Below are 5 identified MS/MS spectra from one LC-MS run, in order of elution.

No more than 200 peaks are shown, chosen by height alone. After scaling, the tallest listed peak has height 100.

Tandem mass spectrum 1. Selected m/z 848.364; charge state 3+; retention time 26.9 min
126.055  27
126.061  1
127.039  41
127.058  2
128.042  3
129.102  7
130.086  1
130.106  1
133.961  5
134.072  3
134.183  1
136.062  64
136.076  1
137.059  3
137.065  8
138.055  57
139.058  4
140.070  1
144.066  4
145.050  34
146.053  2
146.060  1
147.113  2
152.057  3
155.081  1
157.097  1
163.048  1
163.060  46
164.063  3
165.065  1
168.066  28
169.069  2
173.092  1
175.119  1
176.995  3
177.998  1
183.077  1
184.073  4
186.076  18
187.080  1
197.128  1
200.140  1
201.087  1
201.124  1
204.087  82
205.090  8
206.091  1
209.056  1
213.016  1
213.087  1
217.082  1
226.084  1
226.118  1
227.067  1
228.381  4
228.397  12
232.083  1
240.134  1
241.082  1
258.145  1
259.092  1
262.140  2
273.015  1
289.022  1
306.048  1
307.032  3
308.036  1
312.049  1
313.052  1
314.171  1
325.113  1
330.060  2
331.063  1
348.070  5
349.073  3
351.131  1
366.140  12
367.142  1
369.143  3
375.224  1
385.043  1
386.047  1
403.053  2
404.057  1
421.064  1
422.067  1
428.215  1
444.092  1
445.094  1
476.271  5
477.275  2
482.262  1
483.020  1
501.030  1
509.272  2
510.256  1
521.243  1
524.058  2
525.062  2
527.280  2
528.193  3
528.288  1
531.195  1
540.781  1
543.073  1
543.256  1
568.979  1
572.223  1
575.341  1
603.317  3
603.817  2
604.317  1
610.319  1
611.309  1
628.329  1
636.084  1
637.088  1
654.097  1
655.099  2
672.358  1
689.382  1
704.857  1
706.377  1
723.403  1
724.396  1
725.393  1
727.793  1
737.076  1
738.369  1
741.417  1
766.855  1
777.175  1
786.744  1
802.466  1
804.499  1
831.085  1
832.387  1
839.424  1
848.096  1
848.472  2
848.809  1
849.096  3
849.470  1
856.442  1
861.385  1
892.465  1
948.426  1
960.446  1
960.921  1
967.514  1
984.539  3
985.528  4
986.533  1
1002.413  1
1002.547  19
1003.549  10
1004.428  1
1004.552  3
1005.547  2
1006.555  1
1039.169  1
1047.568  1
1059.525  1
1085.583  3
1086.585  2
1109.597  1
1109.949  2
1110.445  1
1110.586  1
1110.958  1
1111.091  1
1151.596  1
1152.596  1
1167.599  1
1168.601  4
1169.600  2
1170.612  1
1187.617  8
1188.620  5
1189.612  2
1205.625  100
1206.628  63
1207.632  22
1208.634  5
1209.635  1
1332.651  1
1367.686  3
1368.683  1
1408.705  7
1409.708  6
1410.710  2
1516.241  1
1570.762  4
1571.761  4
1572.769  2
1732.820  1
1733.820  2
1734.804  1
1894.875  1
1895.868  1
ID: EALN[Glycan:HexNAc2Hex7]VTLDK - 0.90
Bond coverage: 6 of 8
Neutral mass: 2542.070 Da
Ions assigned: 147.11 [y1], 262.14 [y2], 375.22 [y3], 476.27 [y4], 575.34 [y5], 201.09 [b2], 428.22 [b4], 527.28 [b5], 628.33 [b6], 129.10 [y1-H2O], 130.09 [y1-NH3], 672.36 [y6-NH3], 509.27 [b5-H2O], 610.32 [b6-H2O], 723.40 [b7-H2O], 138.06 [HexNAc fragment], 144.07 [HexNAc fragment], 168.07 [HexNAc-2H2O], 186.08 [HexNAc-H2O], 204.09 [HexNAc], 366.14 [HexHexNAc], 528.19 [Hex2HexNAc], 603.32 [Y1^2], 1002.55 [Y0], 1205.63 [Y1], 1408.71 [Y2], 1570.76 [Y3], 1732.82 [Y4], 201.12 [internal-VT], 130.11 [y1-H2O 13C], 139.06 [HexNAc fragment 13C], 169.07 [HexNAc-2H2O 13C], 187.08 [HexNAc-H2O 13C], 205.09 [HexNAc 13C], 206.09 [HexNAc 13C2], 367.14 [HexHexNAc 13C], 477.28 [y4 13C], 528.29 [b5 13C], 603.82 [Y1^2 13C], 604.32 [Y1^2 13C2], 1003.55 [Y0 13C], 1004.55 [Y0 13C2], 1005.55 [Y0 13C3], 1206.63 [Y1 13C], 1207.63 [Y1 13C2], 1208.63 [Y1 13C3], 1409.71 [Y2 13C], 1410.71 [Y2 13C2], 1571.76 [Y3 13C], 1572.77 [Y3 13C2], 1733.82 [Y4 13C]

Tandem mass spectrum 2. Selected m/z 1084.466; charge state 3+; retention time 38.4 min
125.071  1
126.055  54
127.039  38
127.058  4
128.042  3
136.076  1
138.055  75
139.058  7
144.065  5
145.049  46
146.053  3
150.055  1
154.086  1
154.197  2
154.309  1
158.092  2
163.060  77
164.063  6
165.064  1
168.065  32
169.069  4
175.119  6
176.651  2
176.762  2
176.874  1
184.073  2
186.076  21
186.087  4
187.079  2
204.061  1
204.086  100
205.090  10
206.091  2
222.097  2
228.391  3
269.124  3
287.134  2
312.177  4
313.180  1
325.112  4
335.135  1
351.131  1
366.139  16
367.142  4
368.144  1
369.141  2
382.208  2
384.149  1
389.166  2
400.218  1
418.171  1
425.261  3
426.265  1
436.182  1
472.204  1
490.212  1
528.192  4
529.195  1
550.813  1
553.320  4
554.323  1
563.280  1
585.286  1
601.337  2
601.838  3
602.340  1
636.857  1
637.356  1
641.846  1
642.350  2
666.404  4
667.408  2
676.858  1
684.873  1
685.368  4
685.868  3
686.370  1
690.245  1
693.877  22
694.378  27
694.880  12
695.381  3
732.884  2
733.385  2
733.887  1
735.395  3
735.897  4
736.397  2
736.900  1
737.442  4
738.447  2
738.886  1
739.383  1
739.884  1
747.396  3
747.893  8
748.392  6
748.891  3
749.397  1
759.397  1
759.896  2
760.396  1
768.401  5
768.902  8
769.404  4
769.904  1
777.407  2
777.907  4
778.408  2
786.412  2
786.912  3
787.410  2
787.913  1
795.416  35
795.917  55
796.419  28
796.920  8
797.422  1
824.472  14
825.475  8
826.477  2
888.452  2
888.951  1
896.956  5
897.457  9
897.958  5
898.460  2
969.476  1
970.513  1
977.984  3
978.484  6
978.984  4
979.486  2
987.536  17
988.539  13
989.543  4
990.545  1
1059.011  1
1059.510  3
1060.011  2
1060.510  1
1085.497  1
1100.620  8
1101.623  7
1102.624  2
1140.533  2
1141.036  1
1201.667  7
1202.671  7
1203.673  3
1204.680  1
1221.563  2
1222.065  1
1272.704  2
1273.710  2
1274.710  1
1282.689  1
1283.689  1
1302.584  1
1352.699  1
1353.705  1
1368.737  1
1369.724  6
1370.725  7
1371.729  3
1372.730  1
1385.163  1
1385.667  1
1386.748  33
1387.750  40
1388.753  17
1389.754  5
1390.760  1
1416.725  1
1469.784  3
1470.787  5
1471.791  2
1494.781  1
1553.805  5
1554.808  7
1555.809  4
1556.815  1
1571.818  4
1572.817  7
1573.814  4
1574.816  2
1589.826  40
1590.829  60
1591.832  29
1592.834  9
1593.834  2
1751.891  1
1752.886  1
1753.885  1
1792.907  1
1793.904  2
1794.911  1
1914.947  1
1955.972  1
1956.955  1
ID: N[Glycan:HexNAc2Hex9]ATLYSALQLHR - 0.90
Bond coverage: 11 of 11
Neutral mass: 3250.376 Da
Ions assigned: 175.12 [y1], 312.18 [y2], 425.26 [y3], 553.32 [y4], 666.40 [y5], 737.44 [y6], 824.47 [y7], 987.54 [y8], 1100.62 [y9], 1201.67 [y10], 601.34 [y10^2], 1272.70 [y11], 186.09 [b2], 287.13 [b3], 400.22 [b4], 563.28 [b5], 269.12 [b3-H2O], 382.21 [b4-H2O], 158.09 [a2], 138.06 [HexNAc fragment], 144.07 [HexNAc fragment], 168.07 [HexNAc-2H2O], 186.08 [HexNAc-H2O], 204.09 [HexNAc], 366.14 [HexHexNAc], 528.19 [Hex2HexNAc], 693.88 [Y0^2], 795.42 [Y1^2], 896.96 [Y2^2], 977.98 [Y3^2], 1059.01 [Y4^2], 1386.75 [Y0], 1589.83 [Y1], 1792.91 [Y2], 139.06 [HexNAc fragment 13C], 169.07 [HexNAc-2H2O 13C], 187.08 [HexNAc-H2O 13C], 205.09 [HexNAc 13C], 206.09 [HexNAc 13C2], 313.18 [y2 13C], 367.14 [HexHexNAc 13C], 368.14 [HexHexNAc 13C2], 426.27 [y3 13C], 529.20 [Hex2HexNAc 13C], 554.32 [y4 13C], 601.84 [y10^2 13C], 602.34 [y10^2 13C2], 667.41 [y5 13C], 694.38 [Y0^2 13C], 694.88 [Y0^2 13C2], 695.38 [Y0^2 13C3], 738.45 [y6 13C], 795.92 [Y1^2 13C], 796.42 [Y1^2 13C2], 796.92 [Y1^2 13C3], 825.48 [y7 13C], 826.48 [y7 13C2], 897.46 [Y2^2 13C], 897.96 [Y2^2 13C2], 898.46 [Y2^2 13C3], 978.48 [Y3^2 13C], 978.98 [Y3^2 13C2], 979.49 [Y3^2 13C3], 988.54 [y8 13C], 989.54 [y8 13C2], 990.55 [y8 13C3], 1059.51 [Y4^2 13C], 1060.01 [Y4^2 13C2], 1060.51 [Y4^2 13C3], 1101.62 [y9 13C], 1102.62 [y9 13C2], 1202.67 [y10 13C], 1203.67 [y10 13C2], 1204.68 [y10 13C3], 1273.71 [y11 13C], 1274.71 [y11 13C2], 1387.75 [Y0 13C], 1388.75 [Y0 13C2], 1389.75 [Y0 13C3], 1590.83 [Y1 13C], 1591.83 [Y1 13C2], 1592.83 [Y1 13C3], 1793.90 [Y2 13C], 1794.91 [Y2 13C2]

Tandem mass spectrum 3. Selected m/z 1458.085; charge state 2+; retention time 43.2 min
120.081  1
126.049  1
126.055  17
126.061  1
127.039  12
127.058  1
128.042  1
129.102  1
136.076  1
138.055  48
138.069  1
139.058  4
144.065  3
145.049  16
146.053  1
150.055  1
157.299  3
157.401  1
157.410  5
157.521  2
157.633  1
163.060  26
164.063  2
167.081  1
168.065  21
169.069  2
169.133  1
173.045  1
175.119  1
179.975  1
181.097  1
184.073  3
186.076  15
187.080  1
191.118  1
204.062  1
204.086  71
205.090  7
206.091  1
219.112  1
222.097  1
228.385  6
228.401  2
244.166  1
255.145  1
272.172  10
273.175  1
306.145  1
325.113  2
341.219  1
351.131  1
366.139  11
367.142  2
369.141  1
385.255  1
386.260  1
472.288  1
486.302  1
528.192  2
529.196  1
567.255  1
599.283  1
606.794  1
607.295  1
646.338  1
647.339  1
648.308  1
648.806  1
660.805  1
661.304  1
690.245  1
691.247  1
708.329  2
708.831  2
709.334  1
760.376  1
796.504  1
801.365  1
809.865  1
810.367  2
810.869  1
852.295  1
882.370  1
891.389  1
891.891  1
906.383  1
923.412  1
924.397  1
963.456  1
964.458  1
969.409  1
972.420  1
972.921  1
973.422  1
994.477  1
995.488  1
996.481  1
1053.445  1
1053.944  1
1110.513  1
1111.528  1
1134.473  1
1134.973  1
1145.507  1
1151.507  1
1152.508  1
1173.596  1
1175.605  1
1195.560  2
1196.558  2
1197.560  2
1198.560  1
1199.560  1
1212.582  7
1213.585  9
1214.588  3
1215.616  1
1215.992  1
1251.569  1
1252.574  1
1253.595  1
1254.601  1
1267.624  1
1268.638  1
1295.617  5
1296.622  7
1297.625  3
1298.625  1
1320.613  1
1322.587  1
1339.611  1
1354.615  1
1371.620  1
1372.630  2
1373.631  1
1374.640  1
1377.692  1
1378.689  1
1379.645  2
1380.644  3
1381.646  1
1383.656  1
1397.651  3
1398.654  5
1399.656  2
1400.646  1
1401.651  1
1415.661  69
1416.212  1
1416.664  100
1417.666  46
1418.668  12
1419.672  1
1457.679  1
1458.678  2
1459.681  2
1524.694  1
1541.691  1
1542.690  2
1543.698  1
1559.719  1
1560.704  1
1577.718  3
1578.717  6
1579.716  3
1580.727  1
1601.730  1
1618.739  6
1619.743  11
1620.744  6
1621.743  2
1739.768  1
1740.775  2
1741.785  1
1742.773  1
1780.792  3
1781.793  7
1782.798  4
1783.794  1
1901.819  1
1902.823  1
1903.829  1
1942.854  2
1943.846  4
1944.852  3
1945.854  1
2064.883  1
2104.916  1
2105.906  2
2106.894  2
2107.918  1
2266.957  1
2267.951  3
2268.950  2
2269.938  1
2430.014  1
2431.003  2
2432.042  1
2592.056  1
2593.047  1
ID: AFSFN[Glycan:HexNAc2Hex8]C[Carbamidomethyl]TIPR - 0.90
Bond coverage: 5 of 9
Neutral mass: 2914.155 Da
Ions assigned: 175.12 [y1], 272.17 [y2], 385.26 [y3], 486.30 [y4], 646.34 [y5], 924.40 [b8-NH3], 191.12 [a2], 138.06 [HexNAc fragment], 144.07 [HexNAc fragment], 168.07 [HexNAc-2H2O], 186.08 [HexNAc-H2O], 204.09 [HexNAc], 366.14 [HexHexNAc], 528.19 [Hex2HexNAc], 708.33 [Y1^2], 1212.58 [Y0], 1415.66 [Y1], 1618.74 [Y2], 1780.79 [Y3], 1942.85 [Y4], 120.08 [immonium F], 139.06 [HexNAc fragment 13C], 169.07 [HexNAc-2H2O 13C], 187.08 [HexNAc-H2O 13C], 205.09 [HexNAc 13C], 206.09 [HexNAc 13C2], 273.18 [y2 13C], 367.14 [HexHexNAc 13C], 386.26 [y3 13C], 529.20 [Hex2HexNAc 13C], 647.34 [y5 13C], 708.83 [Y1^2 13C], 709.33 [Y1^2 13C2], 1213.59 [Y0 13C], 1214.59 [Y0 13C2], 1416.66 [Y1 13C], 1417.67 [Y1 13C2], 1418.67 [Y1 13C3], 1619.74 [Y2 13C], 1620.74 [Y2 13C2], 1621.74 [Y2 13C3]

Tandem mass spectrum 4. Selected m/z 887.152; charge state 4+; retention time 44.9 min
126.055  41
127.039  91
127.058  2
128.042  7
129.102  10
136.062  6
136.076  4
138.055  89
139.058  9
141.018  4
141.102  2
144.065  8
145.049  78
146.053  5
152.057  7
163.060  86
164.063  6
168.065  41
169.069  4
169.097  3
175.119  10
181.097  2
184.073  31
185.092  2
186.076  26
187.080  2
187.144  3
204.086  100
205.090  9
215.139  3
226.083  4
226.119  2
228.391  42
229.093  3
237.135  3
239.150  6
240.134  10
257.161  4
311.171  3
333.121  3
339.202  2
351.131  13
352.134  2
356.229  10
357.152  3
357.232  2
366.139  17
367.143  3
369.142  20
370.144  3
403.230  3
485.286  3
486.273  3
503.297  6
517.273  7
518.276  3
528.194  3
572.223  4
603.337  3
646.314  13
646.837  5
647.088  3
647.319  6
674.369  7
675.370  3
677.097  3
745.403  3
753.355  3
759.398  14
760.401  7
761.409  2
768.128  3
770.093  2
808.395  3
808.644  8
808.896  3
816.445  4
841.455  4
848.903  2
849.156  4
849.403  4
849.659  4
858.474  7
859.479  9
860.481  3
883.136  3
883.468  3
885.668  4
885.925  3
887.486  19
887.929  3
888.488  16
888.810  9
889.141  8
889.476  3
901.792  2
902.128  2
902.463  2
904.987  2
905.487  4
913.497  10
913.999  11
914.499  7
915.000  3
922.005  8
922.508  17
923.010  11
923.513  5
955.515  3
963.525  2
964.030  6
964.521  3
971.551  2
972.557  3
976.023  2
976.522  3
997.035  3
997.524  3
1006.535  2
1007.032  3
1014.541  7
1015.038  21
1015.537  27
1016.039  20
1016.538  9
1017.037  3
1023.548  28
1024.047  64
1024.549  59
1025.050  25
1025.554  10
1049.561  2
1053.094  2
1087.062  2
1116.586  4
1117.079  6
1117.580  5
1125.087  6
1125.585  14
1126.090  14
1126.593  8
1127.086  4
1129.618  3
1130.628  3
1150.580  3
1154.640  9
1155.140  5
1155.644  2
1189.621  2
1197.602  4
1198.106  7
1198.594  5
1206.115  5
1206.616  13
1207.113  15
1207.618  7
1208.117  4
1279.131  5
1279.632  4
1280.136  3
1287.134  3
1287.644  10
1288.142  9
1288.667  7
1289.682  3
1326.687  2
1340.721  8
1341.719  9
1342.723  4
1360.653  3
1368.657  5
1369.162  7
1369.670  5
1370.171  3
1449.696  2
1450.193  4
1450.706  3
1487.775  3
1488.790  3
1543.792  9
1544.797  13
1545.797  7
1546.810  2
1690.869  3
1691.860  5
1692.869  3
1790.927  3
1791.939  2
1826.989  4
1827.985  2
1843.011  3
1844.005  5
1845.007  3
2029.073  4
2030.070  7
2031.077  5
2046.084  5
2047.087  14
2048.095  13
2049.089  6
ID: QKVFPN[Glycan:HexNAc2Hex8]GTLVIENVER - 0.90
Bond coverage: 10 of 15
Neutral mass: 3544.579 Da
Ions assigned: 175.12 [y1], 403.23 [y3], 517.27 [y4], 646.31 [y5], 759.40 [y6], 858.47 [y7], 1129.62 [y10], 1340.72 [y12], 1487.78 [y13], 257.16 [b2], 356.23 [b3], 503.30 [b4], 239.15 [b2-H2O], 240.13 [b2-NH3], 485.29 [b4-H2O], 138.06 [HexNAc fragment], 144.07 [HexNAc fragment], 168.07 [HexNAc-2H2O], 186.08 [HexNAc-H2O], 204.09 [HexNAc], 366.14 [HexHexNAc], 528.19 [Hex2HexNAc], 922.01 [Y0^2], 1023.55 [Y1^2], 1125.09 [Y2^2], 1206.12 [Y3^2], 1287.13 [Y4^2], 1843.01 [Y0], 2046.08 [Y1], 139.06 [HexNAc fragment 13C], 169.07 [HexNAc-2H2O 13C], 187.08 [HexNAc-H2O 13C], 205.09 [HexNAc 13C], 357.23 [b3 13C], 367.14 [HexHexNAc 13C], 518.28 [y4 13C], 647.32 [y5 13C], 760.40 [y6 13C], 761.41 [y6 13C2], 922.51 [Y0^2 13C], 923.01 [Y0^2 13C2], 923.51 [Y0^2 13C3], 1024.05 [Y1^2 13C], 1024.55 [Y1^2 13C2], 1025.05 [Y1^2 13C3], 1125.59 [Y2^2 13C], 1126.09 [Y2^2 13C2], 1126.59 [Y2^2 13C3], 1130.63 [y10 13C], 1206.62 [Y3^2 13C], 1207.11 [Y3^2 13C2], 1207.62 [Y3^2 13C3], 1287.64 [Y4^2 13C], 1288.14 [Y4^2 13C2], 1341.72 [y12 13C], 1342.72 [y12 13C2], 1488.79 [y13 13C], 1844.01 [Y0 13C], 1845.01 [Y0 13C2]

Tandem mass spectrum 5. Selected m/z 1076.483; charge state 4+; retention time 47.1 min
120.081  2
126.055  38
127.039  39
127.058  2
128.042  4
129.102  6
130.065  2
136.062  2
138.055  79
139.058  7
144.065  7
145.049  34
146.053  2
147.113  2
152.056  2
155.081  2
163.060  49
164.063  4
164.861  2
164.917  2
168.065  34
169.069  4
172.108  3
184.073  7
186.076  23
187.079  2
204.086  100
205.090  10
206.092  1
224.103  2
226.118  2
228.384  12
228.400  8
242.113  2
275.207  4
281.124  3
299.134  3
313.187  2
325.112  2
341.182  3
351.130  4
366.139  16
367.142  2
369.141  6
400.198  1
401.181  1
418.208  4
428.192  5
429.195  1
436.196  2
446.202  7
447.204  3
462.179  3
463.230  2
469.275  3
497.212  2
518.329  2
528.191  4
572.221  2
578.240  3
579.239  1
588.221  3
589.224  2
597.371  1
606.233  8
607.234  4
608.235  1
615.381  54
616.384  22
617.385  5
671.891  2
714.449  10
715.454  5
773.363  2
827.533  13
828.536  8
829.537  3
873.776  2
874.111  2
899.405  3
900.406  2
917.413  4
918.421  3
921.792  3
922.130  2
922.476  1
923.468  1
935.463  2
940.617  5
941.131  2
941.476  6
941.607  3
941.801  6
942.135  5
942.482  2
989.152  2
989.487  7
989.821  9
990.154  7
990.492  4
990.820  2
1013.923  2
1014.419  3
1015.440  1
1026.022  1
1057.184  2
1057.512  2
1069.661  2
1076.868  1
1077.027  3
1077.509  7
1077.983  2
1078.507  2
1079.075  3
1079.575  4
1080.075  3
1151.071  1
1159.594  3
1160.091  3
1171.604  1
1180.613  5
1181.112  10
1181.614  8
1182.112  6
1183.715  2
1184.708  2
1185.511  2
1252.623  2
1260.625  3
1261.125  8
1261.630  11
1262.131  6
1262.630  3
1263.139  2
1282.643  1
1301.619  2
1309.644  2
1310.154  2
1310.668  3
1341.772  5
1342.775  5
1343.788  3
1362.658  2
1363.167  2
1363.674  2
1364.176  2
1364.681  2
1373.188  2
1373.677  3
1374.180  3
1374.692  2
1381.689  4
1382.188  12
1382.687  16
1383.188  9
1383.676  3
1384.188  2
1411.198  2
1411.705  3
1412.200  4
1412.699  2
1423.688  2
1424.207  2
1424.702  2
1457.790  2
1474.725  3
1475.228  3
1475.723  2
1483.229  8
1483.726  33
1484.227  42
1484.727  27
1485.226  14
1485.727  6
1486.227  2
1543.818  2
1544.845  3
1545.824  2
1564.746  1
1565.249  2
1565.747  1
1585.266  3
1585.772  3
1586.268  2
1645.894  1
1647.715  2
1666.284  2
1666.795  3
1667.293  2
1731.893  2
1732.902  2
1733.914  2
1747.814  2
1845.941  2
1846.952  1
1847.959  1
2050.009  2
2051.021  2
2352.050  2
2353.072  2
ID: SGPGFC[Carbamidomethyl]PTIN[Glycan:HexNAc2Hex7]STSDGTNEILVPSGVKK - 0.90
Bond coverage: 15 of 26
Neutral mass: 4301.903 Da
Ions assigned: 147.11 [y1], 275.21 [y2], 518.33 [y5], 615.38 [y6], 714.45 [y7], 827.53 [y8], 940.62 [y9], 1069.66 [y10], 1341.77 [y13], 1543.82 [y15], 1079.08 [y21^2], 1261.13 [y24^2], 242.11 [b3], 299.13 [b4], 446.20 [b5], 606.23 [b6], 917.41 [b9], 129.10 [y1-H2O], 1252.62 [y24-NH3^2], 224.10 [b3-H2O], 281.12 [b4-H2O], 428.19 [b5-H2O], 588.22 [b6-H2O], 899.41 [b9-H2O], 418.21 [a5], 578.24 [a6], 138.06 [HexNAc fragment], 144.07 [HexNAc fragment], 168.07 [HexNAc-2H2O], 186.08 [HexNAc-H2O], 204.09 [HexNAc], 366.14 [HexHexNAc], 528.19 [Hex2HexNAc], 989.15 [Y1^3], 1381.69 [Y0^2], 1483.23 [Y1^2], 155.08 [internal-GP], 341.18 [internal-VPSG], 462.18 [internal-PGFC[Carbamidomethyl]], 469.28 [internal-PSGVK], 120.08 [immonium F], 139.06 [HexNAc fragment 13C], 169.07 [HexNAc-2H2O 13C], 187.08 [HexNAc-H2O 13C], 205.09 [HexNAc 13C], 206.09 [HexNAc 13C2], 367.14 [HexHexNAc 13C], 429.20 [b5-H2O 13C], 447.20 [b5 13C], 579.24 [a6 13C], 589.22 [b6-H2O 13C], 607.23 [b6 13C], 608.24 [b6 13C2], 616.38 [y6 13C], 617.39 [y6 13C2], 715.45 [y7 13C], 828.54 [y8 13C], 829.54 [y8 13C2], 900.41 [b9-H2O 13C], 918.42 [b9 13C], 989.49 [Y1^3 13C], 989.82 [Y1^3 13C2], 990.15 [Y1^3 13C3], 1079.58 [y21^2 13C], 1080.08 [y21^2 13C2], 1261.63 [y24^2 13C], 1262.13 [y24^2 13C2], 1262.63 [y24^2 13C3], 1342.78 [y13 13C], 1343.79 [y13 13C2]

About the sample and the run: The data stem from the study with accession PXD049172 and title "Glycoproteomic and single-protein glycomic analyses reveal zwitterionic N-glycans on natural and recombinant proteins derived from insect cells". Species in the dataset: Spodoptera frugiperda and Trichoplusia ni. Conditions of this sample: strain: Sf9; material: whole cell lysate; medium: IPL-41 medium without additives; time: 4 days; extract: tryptic glycopeptides, IP-HILIC enriched; fraction: IP-HILIC fraction 35. The proteins underwent trypsin digestion. Instrument for these spectra: Orbitrap Exploris 480.